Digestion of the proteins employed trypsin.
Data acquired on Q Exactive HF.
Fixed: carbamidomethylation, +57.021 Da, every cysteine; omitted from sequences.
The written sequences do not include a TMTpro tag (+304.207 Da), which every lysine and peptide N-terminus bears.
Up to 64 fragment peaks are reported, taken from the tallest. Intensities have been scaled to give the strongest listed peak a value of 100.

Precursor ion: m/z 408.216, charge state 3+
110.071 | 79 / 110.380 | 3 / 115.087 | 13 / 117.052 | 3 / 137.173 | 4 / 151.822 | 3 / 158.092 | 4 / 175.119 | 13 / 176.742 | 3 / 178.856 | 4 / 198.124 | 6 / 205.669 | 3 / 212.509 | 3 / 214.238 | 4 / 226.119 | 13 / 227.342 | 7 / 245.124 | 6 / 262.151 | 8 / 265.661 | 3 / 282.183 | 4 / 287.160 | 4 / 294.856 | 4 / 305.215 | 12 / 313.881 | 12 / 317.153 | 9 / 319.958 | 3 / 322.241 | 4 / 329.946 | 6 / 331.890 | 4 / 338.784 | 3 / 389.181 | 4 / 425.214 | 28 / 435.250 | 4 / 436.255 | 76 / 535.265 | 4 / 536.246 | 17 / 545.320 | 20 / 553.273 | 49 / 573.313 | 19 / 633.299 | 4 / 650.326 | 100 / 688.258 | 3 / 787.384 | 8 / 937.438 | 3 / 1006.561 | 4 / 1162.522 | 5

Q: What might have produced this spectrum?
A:
* MHPQYSR (prob. 99%)

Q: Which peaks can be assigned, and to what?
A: 175.119 -> y1+, 262.151 -> y2+, 425.214 -> y3+, 553.273 -> y4+, 650.326 -> y5+, 787.384 -> y6+, 436.255 -> b1+, 573.313 -> b2+, 287.160 -> b2++, 158.092 -> y1-NH3+, 245.124 -> y2-NH3+, 535.265 -> y4-H2O+, 536.246 -> y4-NH3+, 633.299 -> y5-NH3+, 317.153 -> y5-NH3++, 545.320 -> a2+, 198.124 -> int(PQ-CO), 226.119 -> int(PQ), 389.181 -> int(PQY), 110.071 -> immonium H, 305.215 -> cleaved tag